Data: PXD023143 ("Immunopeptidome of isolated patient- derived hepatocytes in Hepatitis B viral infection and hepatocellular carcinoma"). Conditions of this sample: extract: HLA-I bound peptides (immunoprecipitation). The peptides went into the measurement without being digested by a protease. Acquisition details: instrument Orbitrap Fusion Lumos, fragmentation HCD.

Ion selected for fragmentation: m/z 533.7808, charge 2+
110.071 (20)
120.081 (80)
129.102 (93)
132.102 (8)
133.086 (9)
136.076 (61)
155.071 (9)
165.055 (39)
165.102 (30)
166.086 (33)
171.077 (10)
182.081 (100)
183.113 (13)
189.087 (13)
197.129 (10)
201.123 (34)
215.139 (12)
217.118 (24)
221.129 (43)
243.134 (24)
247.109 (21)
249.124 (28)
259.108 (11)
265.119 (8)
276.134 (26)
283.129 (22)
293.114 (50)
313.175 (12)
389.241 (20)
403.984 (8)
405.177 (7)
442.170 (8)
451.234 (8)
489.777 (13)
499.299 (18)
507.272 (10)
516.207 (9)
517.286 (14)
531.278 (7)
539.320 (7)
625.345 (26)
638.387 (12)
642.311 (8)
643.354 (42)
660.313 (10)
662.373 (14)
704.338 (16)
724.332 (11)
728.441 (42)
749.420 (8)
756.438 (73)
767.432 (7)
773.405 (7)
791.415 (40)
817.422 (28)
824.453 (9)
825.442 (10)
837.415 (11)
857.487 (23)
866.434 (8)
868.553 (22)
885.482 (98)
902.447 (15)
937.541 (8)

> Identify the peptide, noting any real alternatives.
RTIQGSIEY [almost certain]

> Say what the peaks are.
182.081 = y1, 499.299 = b4, 643.354 = b6, 756.438 = b7, 885.482 = b8, 293.114 = y2-18, 625.345 = b6-18, 313.175 = b6-18(2+), 728.441 = a7, 857.487 = a8, 136.076 = imm Y

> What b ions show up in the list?
b4, b6, b7 and b8.

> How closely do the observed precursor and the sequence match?
m/z calculated: 533.7800. Resulting error: +1.5 ppm.

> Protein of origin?
Steroid hormone receptor ERR1 (ESRRA, P11474), residues 105 to 113.

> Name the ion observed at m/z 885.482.
The identity of the m/z 885.482 peak is b8: the first 8 residues (RTIQGSIE), charge 1+.